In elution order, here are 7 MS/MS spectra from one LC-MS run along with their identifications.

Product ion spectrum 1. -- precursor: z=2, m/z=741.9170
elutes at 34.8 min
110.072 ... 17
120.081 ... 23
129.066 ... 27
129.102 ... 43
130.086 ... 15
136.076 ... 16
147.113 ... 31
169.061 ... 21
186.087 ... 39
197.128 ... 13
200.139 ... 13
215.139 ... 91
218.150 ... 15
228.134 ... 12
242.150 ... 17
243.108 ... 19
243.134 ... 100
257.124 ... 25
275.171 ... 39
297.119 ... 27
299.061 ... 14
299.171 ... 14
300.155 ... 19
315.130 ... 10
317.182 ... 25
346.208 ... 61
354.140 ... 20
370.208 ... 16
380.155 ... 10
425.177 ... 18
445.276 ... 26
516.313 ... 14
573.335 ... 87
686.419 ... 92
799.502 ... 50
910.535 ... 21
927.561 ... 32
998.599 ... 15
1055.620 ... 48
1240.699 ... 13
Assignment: LEGQGAQILGAVAGAK - 99%
Modifications: none
Precursor mass error: -0.5 ppm
Marked peaks:
147.113	y1 +K
218.150	y2 +A
275.171	y3 +G
346.208	y4 +A
445.276	y5 +V
516.313	y6 +A
573.335	y7 +G
686.419	y8 +L
799.502	y9 +I
927.561	y10 +Q
998.599	y11 +A
1055.620	y12 +G
1240.699	y14 +GQ
243.134	b2 +LE
300.155	b3 +G
129.102	y1-H2O
130.086	y1-NH3
200.139	y2-H2O
910.535	y10-NH3
215.139	a2
129.066	int(GA)
186.087	int(GQ)
228.134	int(GAV)
242.150	int(QI)
243.108	int(GQG)
257.124	int(QGA)
297.119	int(EGQ-H2O)
299.171	int(GAVA)
315.130	int(EGQ)
370.208	int(GAQI)

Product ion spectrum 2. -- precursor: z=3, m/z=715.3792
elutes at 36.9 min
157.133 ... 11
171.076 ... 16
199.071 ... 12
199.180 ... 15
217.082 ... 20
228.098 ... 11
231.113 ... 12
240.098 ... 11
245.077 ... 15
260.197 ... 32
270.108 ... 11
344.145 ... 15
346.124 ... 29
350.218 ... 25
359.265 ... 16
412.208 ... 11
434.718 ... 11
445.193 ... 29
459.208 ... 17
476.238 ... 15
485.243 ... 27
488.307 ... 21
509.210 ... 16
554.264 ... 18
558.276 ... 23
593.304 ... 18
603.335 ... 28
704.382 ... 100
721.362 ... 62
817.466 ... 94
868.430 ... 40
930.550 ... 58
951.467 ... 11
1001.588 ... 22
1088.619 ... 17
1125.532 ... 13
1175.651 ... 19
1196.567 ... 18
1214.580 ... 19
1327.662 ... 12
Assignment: IVHGGEQFTSSALITDEVLK - 99%
Modifications: none
Precursor mass error: -0.2 ppm
Marked peaks:
260.197	y2 +LK
359.265	y3 +V
488.307	y4 +E
603.335	y5 +D
704.382	y6 +T
817.466	y7 +I
930.550	y8 +L
1001.588	y9 +A
1088.619	y10 +S
1175.651	y11 +S
350.218	b3 +IVH
593.304	b6 +GGE
721.362	b7 +Q
868.430	b8 +F
434.718	b8++
485.243	b9++ +T
1214.580	b12 +SSA
1327.662	b13 +L
951.467	b9-H2O
476.238	b9-H2O++
1125.532	b11-H2O
1196.567	b12-H2O
199.071	int(TD-H2O)
217.082	int(TD)
245.077	int(DE)
344.145	int(DEV)
346.124	int(TDE)
445.193	int(TDEV)
459.208	int(ITDE)

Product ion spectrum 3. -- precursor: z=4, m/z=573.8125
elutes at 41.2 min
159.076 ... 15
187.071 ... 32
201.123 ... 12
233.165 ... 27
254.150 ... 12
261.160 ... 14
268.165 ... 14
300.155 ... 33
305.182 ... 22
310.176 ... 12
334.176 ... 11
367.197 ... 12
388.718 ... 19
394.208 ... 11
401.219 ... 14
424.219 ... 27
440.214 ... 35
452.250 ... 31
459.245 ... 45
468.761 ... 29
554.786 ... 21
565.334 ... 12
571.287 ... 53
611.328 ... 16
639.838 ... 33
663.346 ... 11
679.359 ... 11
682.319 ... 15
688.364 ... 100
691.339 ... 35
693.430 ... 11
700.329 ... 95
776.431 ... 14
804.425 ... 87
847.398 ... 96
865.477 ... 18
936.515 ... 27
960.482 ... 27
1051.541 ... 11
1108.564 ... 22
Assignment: LNDKGYIIPGLGDAGDKIFGTK - 99%
Modifications: none
Precursor mass error: +2.1 ppm
Marked peaks:
305.182	y3 +GTK
452.250	y4 +F
565.334	y5 +I
693.430	y6 +K
865.477	y8 +GD
936.515	y9 +A
468.761	y9++
1051.541	y10 +D
1108.564	y11 +G
554.786	y11++
611.328	y12++ +L
639.838	y13++ +G
688.364	y14++ +P
459.245	y14+++
691.339	b6
804.425	b7 +I
679.359	y14-H2O++
663.346	a6
776.431	a7
159.076	int(GT)
187.071	int(DA)
233.165	int(IF-CO)
261.160	int(IF)
268.165	int(IPG)
334.176	int(GYI)
440.214	int(PGLGD)

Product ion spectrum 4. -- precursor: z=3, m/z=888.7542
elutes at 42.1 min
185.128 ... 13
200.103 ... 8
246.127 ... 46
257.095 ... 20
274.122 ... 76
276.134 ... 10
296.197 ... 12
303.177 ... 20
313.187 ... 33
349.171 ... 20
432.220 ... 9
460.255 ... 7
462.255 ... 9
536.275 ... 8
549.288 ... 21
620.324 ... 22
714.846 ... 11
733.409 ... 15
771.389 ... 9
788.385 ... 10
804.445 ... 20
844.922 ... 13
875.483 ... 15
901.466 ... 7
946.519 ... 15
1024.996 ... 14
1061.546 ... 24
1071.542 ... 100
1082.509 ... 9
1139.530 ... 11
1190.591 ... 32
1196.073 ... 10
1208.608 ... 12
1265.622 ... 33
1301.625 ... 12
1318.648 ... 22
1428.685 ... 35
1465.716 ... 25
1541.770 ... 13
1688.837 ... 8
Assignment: LC(cam)LNDSC(cam)LFIYGHPQATLEEQR - 99%
Modifications: carbamidomethylation on C2 and carbamidomethylation on C7
Precursor mass error: -2.4 ppm
Marked peaks:
303.177	y2 +QR
432.220	y3 +E
1071.542	y9
536.275	y9++
1208.608	y10 +H
1265.622	y11 +G
1428.685	y12 +Y
714.846	y12++
1541.770	y13 +I
771.389	y13++
1688.837	y14 +F
844.922	y14++
901.466	y15++ +L
1024.996	y17++ +SC(cam)
1082.509	y18++ +D
1139.530	y19++ +N
1196.073	y20++ +L
274.122	b2 +LC(cam)
1190.591	y10-H2O
246.127	a2
200.103	int(QA)
Another precursor seems to contribute: LAQFQEDAAALASISDK/2 at m/z 889.45, with b2 185.128, b3 313.187, y3 349.171, b4 460.255, y4 462.255, y5 549.288, y6 620.324, y7 733.409, y8 804.445, y9 875.483, y10 946.519, y11 1061.546, y13 1318.648, y14 1465.716

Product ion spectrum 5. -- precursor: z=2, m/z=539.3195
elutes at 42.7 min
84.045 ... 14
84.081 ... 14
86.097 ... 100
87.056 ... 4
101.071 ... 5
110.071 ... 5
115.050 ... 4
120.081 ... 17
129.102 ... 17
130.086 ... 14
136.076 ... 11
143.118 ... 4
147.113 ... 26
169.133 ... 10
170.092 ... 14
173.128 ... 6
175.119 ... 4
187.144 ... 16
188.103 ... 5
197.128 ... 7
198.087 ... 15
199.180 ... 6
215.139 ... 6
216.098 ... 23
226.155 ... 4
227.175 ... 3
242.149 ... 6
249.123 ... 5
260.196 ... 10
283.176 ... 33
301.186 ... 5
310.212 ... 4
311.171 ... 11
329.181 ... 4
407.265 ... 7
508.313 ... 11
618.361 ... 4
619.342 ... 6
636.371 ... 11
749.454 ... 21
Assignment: GGTLLQTFLK - 99%
Modifications: none
Precursor mass error: +1.3 ppm
Marked peaks:
147.113	y1 +K
260.196	y2 +L
407.265	y3 +F
508.313	y4 +T
636.371	y5 +Q
749.454	y6 +L
115.050	b2 +GG
216.098	b3 +T
329.181	b4 +L
129.102	y1-H2O
130.086	y1-NH3
618.361	y5-H2O
619.342	y5-NH3
198.087	b3-H2O
311.171	b4-H2O
87.056	a2
188.103	a3
301.186	a4
187.144	int(TL-CO)
197.128	int(TL-H2O)
199.180	int(LL-CO)
215.139	int(TL)
227.175	int(LL)
242.149	int(LQ)
249.123	int(TF)
84.045	Q-NH3 immonium
84.081	K-NH3 immonium
86.097	L/I immonium
101.071	Q immonium
120.081	F immonium

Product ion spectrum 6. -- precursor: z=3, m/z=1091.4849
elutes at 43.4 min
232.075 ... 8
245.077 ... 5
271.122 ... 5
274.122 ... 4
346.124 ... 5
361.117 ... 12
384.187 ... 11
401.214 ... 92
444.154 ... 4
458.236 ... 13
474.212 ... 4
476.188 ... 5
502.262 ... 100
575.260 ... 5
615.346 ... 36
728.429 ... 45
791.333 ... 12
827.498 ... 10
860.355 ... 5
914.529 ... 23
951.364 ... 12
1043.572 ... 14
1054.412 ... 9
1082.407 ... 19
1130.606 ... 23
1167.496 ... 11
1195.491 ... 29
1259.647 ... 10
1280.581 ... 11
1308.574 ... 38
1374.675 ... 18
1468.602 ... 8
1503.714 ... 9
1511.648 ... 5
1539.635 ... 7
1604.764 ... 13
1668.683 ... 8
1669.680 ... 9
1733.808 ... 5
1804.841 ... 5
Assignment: MRGETSEC(cam)MLLC(cam)AETEDESESVLLTPER - 99%
Modifications: carbamidomethylation on C8 and carbamidomethylation on C12
Precursor mass error: -0.7 ppm
Marked peaks:
401.214	y3 +PER
502.262	y4 +T
615.346	y5 +L
728.429	y6 +L
827.498	y7 +V
914.529	y8 +S
1043.572	y9 +E
1130.606	y10 +S
1259.647	y11 +E
1374.675	y12 +D
1503.714	y13 +E
1604.764	y14 +T
1733.808	y15 +E
1804.841	y16 +A
474.212	b4
575.260	b5 +T
791.333	b7 +SE
951.364	b8 +C(cam)
476.188	b8++
1082.407	b9 +M
1195.491	b10 +L
1308.574	b11 +L
1468.602	b12 +C(cam)
1539.635	b13 +A
1668.683	b14 +E
384.187	y3-NH3
271.122	b2-NH3
1054.412	a9
1167.496	a10
1280.581	a11
1511.648	a13
232.075	int(C(cam)A)
245.077	int(ED)
274.122	int(LC(cam))
346.124	int(TED)
361.117	int(C(cam)AE)
1669.680	b14 isotope

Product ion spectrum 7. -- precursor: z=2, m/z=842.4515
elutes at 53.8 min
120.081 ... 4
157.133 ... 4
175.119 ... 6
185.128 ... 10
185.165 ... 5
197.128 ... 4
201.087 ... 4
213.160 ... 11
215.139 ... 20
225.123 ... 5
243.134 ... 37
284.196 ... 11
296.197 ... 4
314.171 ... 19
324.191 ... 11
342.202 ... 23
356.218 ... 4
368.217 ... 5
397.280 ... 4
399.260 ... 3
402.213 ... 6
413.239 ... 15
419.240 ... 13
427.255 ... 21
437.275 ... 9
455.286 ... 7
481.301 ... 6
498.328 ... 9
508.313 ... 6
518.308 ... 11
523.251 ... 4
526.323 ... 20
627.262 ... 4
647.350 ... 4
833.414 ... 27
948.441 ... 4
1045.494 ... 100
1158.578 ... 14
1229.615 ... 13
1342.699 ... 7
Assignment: ELVLAIPDGEEVPFR - 99%
Modifications: none
Precursor mass error: +0.3 ppm
Marked peaks:
175.119	y1 +R
419.240	y3 +PF
518.308	y4 +V
647.350	y5 +E
833.414	y7 +GE
948.441	y8 +D
1045.494	y9 +P
523.251	y9++
1158.578	y10 +I
1229.615	y11 +A
1342.699	y12 +L
243.134	b2 +EL
342.202	b3 +V
455.286	b4 +L
526.323	b5 +A
402.213	y3-NH3
225.123	b2-H2O
324.191	b3-H2O
437.275	b4-H2O
508.313	b5-H2O
215.139	a2
498.328	a5
157.133	int(LA-CO)
185.128	int(LA)
185.165	int(LV-CO)
197.128	int(VP)
213.160	int(LV)
284.196	int(VLA)
397.280	int(LVLA)
627.262	int(PDGEEV)
120.081	F immonium

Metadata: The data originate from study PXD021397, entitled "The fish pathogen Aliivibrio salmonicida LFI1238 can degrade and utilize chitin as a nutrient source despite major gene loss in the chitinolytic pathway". Organism: Aliivibrio salmonicida LFI1238. Cultures in minimal medium with 1% beta-chitin harvested at mid-exponential phase; supernatant, pellet and chitin-bound fractions; BugBuster lysis, TCA precipitation, short SDS-gel cleanup, in-gel trypsin digestion, C18 ZipTip; label-free LC-MS/MS on Q Exactive. Conditions of this sample: strain: LFI1238; medium: minimal medium with 1% beta-chitin as sole carbon source; time: mid-exponential phase. Peptides were produced with trypsin as the protease. Fragmentation by HCD; spectra measured on Q Exactive.